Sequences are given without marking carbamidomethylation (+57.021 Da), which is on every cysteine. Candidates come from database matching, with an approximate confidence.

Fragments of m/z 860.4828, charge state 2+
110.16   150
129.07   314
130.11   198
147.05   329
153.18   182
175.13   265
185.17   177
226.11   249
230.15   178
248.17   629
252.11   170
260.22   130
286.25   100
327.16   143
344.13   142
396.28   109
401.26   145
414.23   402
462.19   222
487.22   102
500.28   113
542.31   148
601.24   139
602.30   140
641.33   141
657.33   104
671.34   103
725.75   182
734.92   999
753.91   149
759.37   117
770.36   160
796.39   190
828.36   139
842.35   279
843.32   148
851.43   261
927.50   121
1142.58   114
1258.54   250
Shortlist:
1. LATTQVRPLYDTITK | highly likely, 90%
Modifications: none
Formula: C77H130N20O24
Share of listed intensity explained: 34%
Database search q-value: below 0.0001
Protein match: Putative helicase (SPN3US_0073, G5DEG6)
Precursor neutral mass: 1718.951 Da
Peak annotations:
129.07 → y1-H2O+
147.05 → y1+
185.17 → b2+
230.15 → y2-H2O+
248.17 → y2+
286.25 → b3+
344.13 → y3-NH3+
462.19 → y4+
487.22 → a5+
770.36 → b7+
851.43 → p-H2O++
1258.54 → b11+

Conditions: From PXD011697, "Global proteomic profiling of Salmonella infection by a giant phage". The sample was obtained from Salmonella phage SPN3US. Conditions of this sample: material: cells; medium: M9CA medium with glucose. Protease for the digest: trypsin. Data were collected on Orbitrap Fusion Lumos. MS2 resolution: low (0.5 m/z tolerance).